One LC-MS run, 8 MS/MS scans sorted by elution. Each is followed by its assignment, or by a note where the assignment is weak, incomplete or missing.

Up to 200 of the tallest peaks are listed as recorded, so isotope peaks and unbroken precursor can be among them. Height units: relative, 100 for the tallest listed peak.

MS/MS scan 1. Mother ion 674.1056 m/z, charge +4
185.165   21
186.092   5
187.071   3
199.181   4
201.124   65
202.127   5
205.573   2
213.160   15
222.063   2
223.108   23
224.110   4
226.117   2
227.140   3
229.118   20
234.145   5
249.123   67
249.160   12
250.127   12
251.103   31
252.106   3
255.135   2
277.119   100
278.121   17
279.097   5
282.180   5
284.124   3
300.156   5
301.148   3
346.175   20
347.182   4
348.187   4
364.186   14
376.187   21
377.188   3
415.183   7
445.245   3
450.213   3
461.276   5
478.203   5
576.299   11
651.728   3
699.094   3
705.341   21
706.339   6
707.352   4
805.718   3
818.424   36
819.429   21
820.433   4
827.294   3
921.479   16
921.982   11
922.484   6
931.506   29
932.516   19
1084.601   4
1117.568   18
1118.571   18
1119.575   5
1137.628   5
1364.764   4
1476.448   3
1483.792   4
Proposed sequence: FEVISYIPGEGHNLQEH(+57.02)SIVLVR
Assignment confidence: 30%
Close rivals: FEVISYIPGEGHNLQE(+57.02)HSIVLVR (prob. 5%)
Marked peaks for the first candidate: internal VI-CO 185.165, internal GE 187.071, internal IS 201.124, internal IS 13C 202.127, internal VI 213.160, internal SY-CO 223.108, internal HN-CO 224.110, internal EV 229.118, a2 249.123, a2 13C 250.127, internal SY 251.103, internal HN 252.106, b2 277.119, b2 13C 278.121, internal PGE 284.124, internal ISY-H2O 346.175, internal ISY-H2O 13C 347.182, a3 348.187, internal ISY 364.186, b3 376.187, b3 13C 377.188, internal PGEGH 478.203, b5 576.299, y16^2+ 921.479, y16^2+ 13C 921.982, y16^2+ 13C2 922.484, b8-H2O 931.506, b8-H2O 13C 932.516, b10-H2O 1117.568, b10-H2O 13C 1118.571, b10-H2O 13C2 1119.575, y9 1137.628, y11 1364.764, y12-H2O 1483.792

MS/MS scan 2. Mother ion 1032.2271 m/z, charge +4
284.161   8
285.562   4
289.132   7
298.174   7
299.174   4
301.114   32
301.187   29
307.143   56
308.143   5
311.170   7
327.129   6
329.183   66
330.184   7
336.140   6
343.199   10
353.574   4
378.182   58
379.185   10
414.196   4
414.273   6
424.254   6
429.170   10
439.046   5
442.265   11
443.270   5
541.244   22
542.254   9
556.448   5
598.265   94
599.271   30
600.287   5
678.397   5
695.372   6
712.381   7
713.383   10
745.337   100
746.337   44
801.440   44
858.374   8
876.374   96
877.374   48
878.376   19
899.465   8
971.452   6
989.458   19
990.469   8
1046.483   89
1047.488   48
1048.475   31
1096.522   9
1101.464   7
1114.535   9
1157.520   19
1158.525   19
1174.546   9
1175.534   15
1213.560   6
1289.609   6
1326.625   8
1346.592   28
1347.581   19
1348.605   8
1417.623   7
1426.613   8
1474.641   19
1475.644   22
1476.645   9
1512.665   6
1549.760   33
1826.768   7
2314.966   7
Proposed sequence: SAAVLN(+0.98)GVGEQSPDINQGVDREDGEIGAGDQGLMFGYAC(+57.02)K
Assignment confidence: 95%
Precursor mass error: +2.5 ppm | Explained intensity: 84% | Backbone bonds with an ion: 18 of 39 | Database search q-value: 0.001
Marked peaks: y2-H2O 289.132, internal QGL 299.174, internal GDQ 301.114, a4 301.187, y2 307.143, y2 13C 308.143, b4-H2O 311.170, b4 329.183, b4 13C 330.184, internal MFG 336.140, y3 378.182, y3 13C 379.185, internal VGEQ 414.196, a5 414.273, b5-H2O 424.254, b5 442.265, b5 13C 443.270, y4 541.244, y4 13C 542.254, y5 598.265, y5 13C 599.271, b8-H2O 695.372, b8 713.383, y6 745.337, y6 13C 746.337, y24^3+ 858.374, y7 876.374, y7 13C 877.374, y7 13C2 878.376, y8 989.458, y8 13C 990.469, y9 1046.483, y9 13C 1047.488, y9 13C2 1048.475, b12-H2O 1096.522, b12 1114.535, y10-NH3 1157.520, y10-NH3 13C 1158.525, y10 1174.546, b14 1326.625, y12 1346.592, y12 13C 1347.581, y12 13C2 1348.605, y13 1417.623, y14 1474.641, y14 13C 1475.644, y14 13C2 1476.645

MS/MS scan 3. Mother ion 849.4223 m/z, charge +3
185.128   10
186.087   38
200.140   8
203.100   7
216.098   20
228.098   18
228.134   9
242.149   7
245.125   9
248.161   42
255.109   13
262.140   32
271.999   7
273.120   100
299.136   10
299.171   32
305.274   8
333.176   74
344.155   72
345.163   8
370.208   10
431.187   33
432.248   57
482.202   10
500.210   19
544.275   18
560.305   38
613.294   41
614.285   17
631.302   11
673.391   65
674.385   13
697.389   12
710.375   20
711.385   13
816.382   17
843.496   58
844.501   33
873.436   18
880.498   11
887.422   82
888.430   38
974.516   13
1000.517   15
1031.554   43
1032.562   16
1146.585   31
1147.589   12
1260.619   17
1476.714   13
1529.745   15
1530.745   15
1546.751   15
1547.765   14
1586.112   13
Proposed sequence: (+57.02)-SQASSLGQAIANTNDGMGIIQVADK
Assignment confidence: 75%
Marked peaks: internal AI 185.128, internal GQ 186.087, internal QV-CO 200.140, internal NT 216.098, internal QV 228.134, internal IQ 242.149, a2 245.125, b2-H2O 255.109, y2 262.140, b2 273.120, internal LGQ 299.171, y3 333.176, b3 344.155, b3 13C 345.163, internal LGQA 370.208, b4 431.187, y4 432.248, b5-H2O 500.210, y5 560.305, b6-H2O 613.294, b6-NH3 614.285, b6 631.302, y6 673.391, y6 13C 674.385, b8 816.382, y8 843.496, y8 13C 844.501, b9 887.422, b9 13C 888.430, y9 974.516, b10 1000.517, y10 1031.554, y10 13C 1032.562, y11 1146.585, y11 13C 1147.589, y12 1260.619, y15-NH3 1529.745, y15-NH3 13C 1530.745, y15 1546.751, y15 13C 1547.765

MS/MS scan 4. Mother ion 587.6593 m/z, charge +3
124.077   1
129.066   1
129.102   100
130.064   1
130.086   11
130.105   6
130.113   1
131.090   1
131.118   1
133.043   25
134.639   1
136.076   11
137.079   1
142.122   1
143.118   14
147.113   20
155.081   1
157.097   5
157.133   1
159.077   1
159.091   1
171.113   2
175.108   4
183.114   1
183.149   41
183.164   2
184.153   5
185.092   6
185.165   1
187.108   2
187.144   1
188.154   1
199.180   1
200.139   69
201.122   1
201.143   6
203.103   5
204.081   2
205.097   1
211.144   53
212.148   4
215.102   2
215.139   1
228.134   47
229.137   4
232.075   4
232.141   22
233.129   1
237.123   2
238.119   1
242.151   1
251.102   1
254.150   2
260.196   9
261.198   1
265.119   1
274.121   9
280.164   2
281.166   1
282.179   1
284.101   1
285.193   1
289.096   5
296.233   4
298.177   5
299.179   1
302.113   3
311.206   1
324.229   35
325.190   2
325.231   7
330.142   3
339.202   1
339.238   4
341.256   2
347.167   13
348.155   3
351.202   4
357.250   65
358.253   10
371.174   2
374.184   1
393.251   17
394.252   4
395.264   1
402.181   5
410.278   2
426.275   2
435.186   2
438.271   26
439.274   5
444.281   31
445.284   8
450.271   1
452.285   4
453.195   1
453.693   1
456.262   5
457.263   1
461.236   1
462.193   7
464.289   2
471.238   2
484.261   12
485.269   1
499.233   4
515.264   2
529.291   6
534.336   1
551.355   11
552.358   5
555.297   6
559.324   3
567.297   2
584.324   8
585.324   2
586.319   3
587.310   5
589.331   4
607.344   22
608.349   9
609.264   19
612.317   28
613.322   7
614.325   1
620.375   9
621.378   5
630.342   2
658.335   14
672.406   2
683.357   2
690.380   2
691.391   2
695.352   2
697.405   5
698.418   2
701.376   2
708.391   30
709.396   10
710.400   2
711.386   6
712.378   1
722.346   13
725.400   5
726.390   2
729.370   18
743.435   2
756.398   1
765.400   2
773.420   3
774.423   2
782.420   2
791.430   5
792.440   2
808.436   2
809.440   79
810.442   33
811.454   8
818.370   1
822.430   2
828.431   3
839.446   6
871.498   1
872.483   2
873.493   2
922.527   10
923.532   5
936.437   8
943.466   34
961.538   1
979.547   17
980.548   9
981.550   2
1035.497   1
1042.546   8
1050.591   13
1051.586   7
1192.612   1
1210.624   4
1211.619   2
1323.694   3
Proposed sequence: (+57.02)-VAPLLC(+57.02)AGITTYSPLK
Assignment confidence: 85%
Precursor mass error: +1.0 ppm | Explained intensity: 76% | Backbone bonds with an ion: 15 of 15 | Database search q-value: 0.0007
Marked peaks: internal AG 129.066, a1 129.102, y1-NH3 130.086, a1 13C 130.105, y1-NH3 13C 131.090, immonium C(cam) 133.043, immonium Y 136.076, immonium Y 13C 137.079, internal GI-CO 143.118, y1 147.113, b1 157.097, internal GI 171.113, internal TT-CO 175.108, internal PL-CO 183.149, internal PL-CO 13C 184.153, internal SP 185.092, internal IT-CO 187.144, a2 200.139, a2 13C 201.143, internal TT 203.103, internal C(+57.02)A-CO 204.081, internal PL 211.144, internal PL 13C 212.148, internal IT 215.139, b2 228.134, b2 13C 229.137, internal C(+57.02)A 232.075, internal TY-CO 237.123, internal AGI 242.151, internal YS 251.102, y2 260.196, y2 13C 261.198, internal TY 265.119, internal LC(+57.02) 274.121, internal SPL-H2O 280.164, internal SPL-H2O 13C 281.166, internal APL 282.179, internal C(+57.02)AG 289.096, internal SPL 298.177, internal SPL 13C 299.179, internal PLL 324.229, b3 325.190, internal PLL 13C 325.231, internal YSP-H2O 330.142, y3-H2O 339.238, internal YSP 348.155, y3 357.250, y3 13C 358.253, internal APLL 395.264, internal LC(+57.02)AG 402.181, a4 410.278, y4-H2O 426.275, b4 438.271, b4 13C 439.274, y4 444.281, y4 13C 445.284, internal TTYS 453.195, internal YSPL 461.236, internal PLLC(+57.02) 484.261, internal PLLC(+57.02) 13C 485.269, b5 551.355, b5 13C 552.358, internal PLLC(+57.02)A 555.297, y5-H2O 589.331, y5 607.344, y5 13C 608.349, internal PLLC(+57.02)AG 612.317, internal PLLC(+57.02)AG 13C 613.322, internal PLLC(+57.02)AG 13C2 614.325, y6-H2O 690.380, y6 708.391, y6 13C 709.396, y6 13C2 710.400, b6 711.386, b6 13C 712.378, b7 782.420, y7-H2O 791.430, y7-H2O 13C 792.440, y7 809.440, y7 13C 810.442, a8 811.454, b8 839.446, y8 922.527, y8 13C 923.532, y9-H2O 961.538, y9 979.547, y9 13C 980.548, y9 13C2 981.550, y10 1050.591, y10 13C 1051.586, y11-H2O 1192.612, y11 1210.624, y11 13C 1211.619, y12 1323.694

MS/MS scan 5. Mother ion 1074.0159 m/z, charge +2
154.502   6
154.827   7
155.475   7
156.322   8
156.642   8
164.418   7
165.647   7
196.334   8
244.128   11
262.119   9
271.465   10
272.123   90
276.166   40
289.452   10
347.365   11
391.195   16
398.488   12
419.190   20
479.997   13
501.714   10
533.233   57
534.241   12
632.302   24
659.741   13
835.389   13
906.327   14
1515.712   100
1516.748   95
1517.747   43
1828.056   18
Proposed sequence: (+57.02)-VDFNVPLDENLNITDDTR
Assignment confidence: 40%
Marked peaks: a2 244.128, internal FN 262.119, b2 272.123, y2 276.166, y3 391.195, b3 419.190, b4 533.233, b4 13C 534.241, b5 632.302, y13 1515.712

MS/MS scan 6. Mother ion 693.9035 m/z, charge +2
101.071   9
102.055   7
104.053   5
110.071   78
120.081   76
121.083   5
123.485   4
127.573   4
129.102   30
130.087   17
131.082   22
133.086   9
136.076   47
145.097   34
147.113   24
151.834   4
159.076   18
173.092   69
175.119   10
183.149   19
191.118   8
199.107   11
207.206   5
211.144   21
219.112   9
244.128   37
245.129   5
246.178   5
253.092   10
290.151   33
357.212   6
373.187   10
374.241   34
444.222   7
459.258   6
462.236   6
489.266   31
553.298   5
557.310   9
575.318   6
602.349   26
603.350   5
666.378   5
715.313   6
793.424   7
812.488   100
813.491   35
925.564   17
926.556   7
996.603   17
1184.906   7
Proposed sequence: TAAFALPIIN(+0.98)NLK
Assignment confidence: 98%
Precursor mass error: +0.4 ppm | Explained intensity: 72% | Backbone bonds with an ion: 9 of 12 | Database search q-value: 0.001
Marked peaks: immonium F 120.081, immonium F 13C 121.083, y1-H2O 129.102, y1-NH3 130.087, a2 145.097, y1 147.113, b2 173.092, internal LP-CO 183.149, internal AF-CO 191.118, internal LP 211.144, internal AF 219.112, b3 244.128, b3 13C 245.129, internal AAF 290.151, y3-NH3 357.212, b4-H2O 373.187, y3 374.241, b5-H2O 444.222, b5 462.236, y4 489.266, internal PIIN(+0.98)N 553.298, b6-H2O 557.310, b6 575.318, y5 602.349, y5 13C 603.350, internal PIIN(+0.98)NL 666.378, y7 812.488, y7 13C 813.491, y8 925.564, y8 13C 926.556, y9 996.603

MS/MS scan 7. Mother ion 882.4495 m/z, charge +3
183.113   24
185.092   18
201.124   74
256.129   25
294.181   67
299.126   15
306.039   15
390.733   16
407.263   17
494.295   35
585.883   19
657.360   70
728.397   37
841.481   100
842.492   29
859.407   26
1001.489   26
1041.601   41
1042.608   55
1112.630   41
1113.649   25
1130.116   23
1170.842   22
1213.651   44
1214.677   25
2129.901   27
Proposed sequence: (+57.02)-EVASKTADAAGDGTTTATVLAYSIFK
Assignment confidence: 15%
Close rivals: EVASK(+57.02)TADAAGDGTTTATVLAYSIFK (prob. 10%); EVASKTAD(+57.02)AAGDGTTTATVLAYSIFK (prob. 5%); E(+57.02)VASKTADAAGDGTTTATVLAYSIFK (prob. 5%)
Marked peaks for the first candidate: internal TV-H2O 183.113, internal TV 201.124, y2 294.181, y3 407.263, y4 494.295, y5 657.360, y6 728.397, y7 841.481, y7 13C 842.492, b8 859.407, b10 1001.489, y9 1041.601, y10 1112.630, y10 13C 1113.649

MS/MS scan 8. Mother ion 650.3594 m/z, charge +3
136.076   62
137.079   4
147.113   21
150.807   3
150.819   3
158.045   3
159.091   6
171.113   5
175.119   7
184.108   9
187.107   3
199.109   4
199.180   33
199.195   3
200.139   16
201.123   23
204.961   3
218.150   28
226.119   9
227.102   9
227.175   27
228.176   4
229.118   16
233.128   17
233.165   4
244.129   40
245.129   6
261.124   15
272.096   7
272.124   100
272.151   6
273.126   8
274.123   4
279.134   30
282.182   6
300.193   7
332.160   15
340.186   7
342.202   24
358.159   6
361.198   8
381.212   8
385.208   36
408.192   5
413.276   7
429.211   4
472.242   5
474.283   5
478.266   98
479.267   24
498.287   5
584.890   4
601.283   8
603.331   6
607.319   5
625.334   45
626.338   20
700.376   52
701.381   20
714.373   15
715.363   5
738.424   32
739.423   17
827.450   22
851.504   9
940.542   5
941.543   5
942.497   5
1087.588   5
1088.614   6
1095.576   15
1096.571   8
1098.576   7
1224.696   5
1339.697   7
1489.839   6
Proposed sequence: (+57.02)-VDILLDKDEIIFPYAK
Assignment confidence: 70%
Marked peaks: immonium Y 136.076, immonium Y 13C 137.079, y1 147.113, internal IL-CO 199.180, y2-H2O 200.139, y2-NH3 201.123, y2 218.150, internal IL 227.175, internal IL 13C 228.176, internal DI 229.118, internal PY-CO 233.128, a2 244.129, internal FP 245.129, internal PY 261.124, b2 272.124, b2 13C 273.126, internal PYA 332.160, internal DIL 342.202, internal DEI 358.159, y6-NH3^2+ 361.198, y3 381.212, b3 385.208, internal FPY 408.192, internal LDKD 472.242, y4 478.266, y4 13C 479.267, b4 498.287, y10-H2O^2+ 603.331, y5 625.334, y5 13C 626.338, y6 738.424, y6 13C 739.423, y7 851.504, y9 1095.576, y9 13C 1096.571, b9 1098.576

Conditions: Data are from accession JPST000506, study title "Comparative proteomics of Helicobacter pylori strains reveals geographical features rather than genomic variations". Sample details: organism: Helicobacter pylori. For digestion, trypsin was used.